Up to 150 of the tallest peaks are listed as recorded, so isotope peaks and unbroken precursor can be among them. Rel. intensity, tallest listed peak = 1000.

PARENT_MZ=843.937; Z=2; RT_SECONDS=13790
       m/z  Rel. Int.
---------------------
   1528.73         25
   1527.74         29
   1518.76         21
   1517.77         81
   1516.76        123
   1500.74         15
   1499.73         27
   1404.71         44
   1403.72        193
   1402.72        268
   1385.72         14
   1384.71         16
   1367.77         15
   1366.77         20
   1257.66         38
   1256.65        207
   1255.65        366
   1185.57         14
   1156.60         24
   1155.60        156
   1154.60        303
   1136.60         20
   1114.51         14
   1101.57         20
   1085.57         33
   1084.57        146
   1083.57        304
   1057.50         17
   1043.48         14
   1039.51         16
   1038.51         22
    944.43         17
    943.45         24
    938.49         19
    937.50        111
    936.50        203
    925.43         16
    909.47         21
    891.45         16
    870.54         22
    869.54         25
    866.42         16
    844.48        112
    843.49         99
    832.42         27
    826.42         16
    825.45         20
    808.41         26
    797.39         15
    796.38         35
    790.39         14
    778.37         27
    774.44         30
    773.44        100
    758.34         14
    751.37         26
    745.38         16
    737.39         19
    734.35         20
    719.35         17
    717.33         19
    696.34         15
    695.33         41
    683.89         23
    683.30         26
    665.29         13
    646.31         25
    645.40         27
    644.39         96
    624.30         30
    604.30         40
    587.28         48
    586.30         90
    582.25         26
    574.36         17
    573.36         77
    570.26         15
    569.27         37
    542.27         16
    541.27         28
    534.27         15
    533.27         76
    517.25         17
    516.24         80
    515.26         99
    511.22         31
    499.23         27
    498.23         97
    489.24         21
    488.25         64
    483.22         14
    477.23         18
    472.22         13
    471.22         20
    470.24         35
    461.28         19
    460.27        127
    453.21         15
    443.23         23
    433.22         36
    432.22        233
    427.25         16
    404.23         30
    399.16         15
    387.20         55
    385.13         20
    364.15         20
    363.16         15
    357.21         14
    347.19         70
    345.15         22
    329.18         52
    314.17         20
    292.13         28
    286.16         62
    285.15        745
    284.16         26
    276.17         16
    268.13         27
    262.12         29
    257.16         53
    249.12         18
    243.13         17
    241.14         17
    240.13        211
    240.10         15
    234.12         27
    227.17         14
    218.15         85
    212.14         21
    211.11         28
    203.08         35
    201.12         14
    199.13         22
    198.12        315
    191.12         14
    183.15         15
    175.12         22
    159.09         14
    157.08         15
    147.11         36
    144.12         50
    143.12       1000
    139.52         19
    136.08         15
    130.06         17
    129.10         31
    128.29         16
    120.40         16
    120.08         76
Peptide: (cam)-LNFTAFYEALLEAK, probability 65%; else other, probability 35%
Observed mass: 1685.859 Da
Annotation: 147.11 is y1, 218.15 is y2, 347.19 is y3, 460.27 is y4, 573.36 is y5, 644.39 is y6, 773.44 is y7, 936.50 is y8, 1083.57 is y9, 1154.60 is y10, 1255.65 is y11, 1402.72 is y12, 1516.76 is y13, 285.15 is b2, 432.22 is b3, 533.27 is b4, 604.30 is b5, 751.37 is b6, 1043.48 is b8, 1114.51 is b9, 129.10 is y1-H2O, 201.12 is y2-NH3, 329.18 is y3-H2O, 1136.60 is y10-H2O, 1384.71 is y12-H2O, 1499.73 is y13-NH3, 268.13 is b2-NH3, 515.26 is b4-H2O, 516.24 is b4-NH3, 586.30 is b5-H2O, 587.28 is b5-NH3, 734.35 is b6-NH3, 143.12 is a1, 257.16 is a2, 404.23 is a3, 227.17 is LL internal, 234.12 is NF-CO internal, 243.13 is LE internal, 249.12 is FT internal, 262.12 is NF internal, 314.17 is EAL internal, 345.15 is NFT-H2O internal, 363.16 is NFT internal, 364.15 is YEA internal, 427.25 is EALL internal, 477.23 is YEAL internal, 483.22 is TAFY internal, 511.22 is AFYE internal, 120.08 is immonium F, 136.08 is immonium Y, 144.12 is a1 iso1, 286.16 is b2 iso1, 433.22 is b3 iso1, 461.28 is y4 iso1, 517.25 is b4-NH3 iso1, 534.27 is b4 iso1, 645.40 is y6 iso1, 774.44 is y7 iso1, 937.50 is y8 iso1, 1084.57 is y9 iso1, 1085.57 is y9 iso2, 1155.60 is y10 iso1, 1156.60 is y10 iso2, 1256.65 is y11 iso1, 1257.66 is y11 iso2, 1385.72 is y12-H2O iso1, 1403.72 is y12 iso1, 1404.71 is y12 iso2, 1500.74 is y13-NH3 iso1, 1517.77 is y13 iso1, 1518.76 is y13 iso2

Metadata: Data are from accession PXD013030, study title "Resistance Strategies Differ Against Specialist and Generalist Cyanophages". Recorded for this sample: organism: Synechococcus; treatment: cyanophage infection. Enzyme used for proteolysis: trypsin. Setup: Q Exactive, HCD.